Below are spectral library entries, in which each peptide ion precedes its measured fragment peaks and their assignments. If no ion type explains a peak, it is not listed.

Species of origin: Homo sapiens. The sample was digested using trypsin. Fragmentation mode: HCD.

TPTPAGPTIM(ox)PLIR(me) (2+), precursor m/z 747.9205
141.1019 4 int(PA-CO)
155.0807 3 int(GP)
169.0965 3 int(PA)
171.1127 18 a_2
181.0968 3 b_2-H2O
189.1352 13 y_1
199.1080 41 b_2
226.1175 9 int(PAG)
238.1181 4 int(GPT-H2O)
252.1328 11 int(TPA-H2O)
256.1279 3 int(GPT)
270.1447 3 int(TPA)
282.1423 3 b_3-H2O
300.1538 20 b_3
327.1673 5 int(TPAG)
468.2448 8 b_5
485.7910 8 y_8++
507.2556 9 b_6-H2O
512.3549 14 y_4
514.3004 13 y_9++
525.2663 7 b_6
566.3478 40 y_11-CH4SO++
589.3398 3 y_11-H2O++
595.3947 9 y_5-CH4SO
598.3455 100 y_11++
616.8715 18 y_12-CH4SO++
639.8638 15 y_12-H2O++
648.8710 27 y_12++
659.3888 11 y_5
697.3994 4 y_13++
715.9220 40 prec-CH4SO++
738.9086 8 prec-H2O++
906.5823 17 y_8-CH4SO
963.5984 19 y_9-CH4SO
970.5746 30 y_8
1027.5961 35 y_9
1034.6322 4 y_10-CH4SO
1098.6304 13 y_10
1131.6863 32 y_11-CH4SO
1195.6805 42 y_11
1232.7284 8 y_12-CH4SO
1296.7288 17 y_12
Confidence: 0.99

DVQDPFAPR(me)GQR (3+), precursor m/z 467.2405
101.0711 6 Imm-Q
120.0808 9 Imm-F
141.1020 1 int(AP-CO)
169.0974 3 int(AP)
175.1195 4 y_1
187.1079 51 a_2
215.1030 7 b_2
216.0988 2 int(QD-CO)
217.1327 3 int(PF-CO)
244.0929 5 int(QD)
245.1271 2 int(PF)
314.1892 3 y_5++
343.1588 2 b_3
349.7072 5 y_6++
423.2414 5 y_7++
463.2545 7 y_8-NH3++
471.7662 100 y_8++
520.2772 2 y_9-H2O++
520.7678 3 b_9++
529.2787 11 y_9++
584.3040 2 y_10-H2O++
584.7978 14 y_10-NH3++
593.3082 24 y_10++
610.3448 3 y_5-NH3
Confidence: 0.99

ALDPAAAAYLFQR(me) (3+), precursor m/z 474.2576
120.0806 29 Imm-F
136.0756 78 Imm-Y
141.1019 6 int(PA-CO)
157.1334 44 a_2
169.0963 20 int(PA)
172.1076 3 y_1-NH3
185.1280 24 b_2
189.1337 19 y_1
213.0860 6 int(DP)
240.1326 22 int(PAA)
284.1223 13 int(DPA)
300.1560 6 b_3
311.1705 19 int(PAAA)
317.1923 21 y_2
355.1606 7 int(DPAA)
382.2091 14 int(PAAAA)
464.2609 100 y_3
539.2832 18 b_6
577.3464 59 y_4
610.3165 14 b_7
681.3562 27 b_8
740.4080 30 y_5
811.4402 21 y_6
882.4754 13 y_7
953.5133 8 y_8
1024.5469 7 y_9
Confidence: 0.99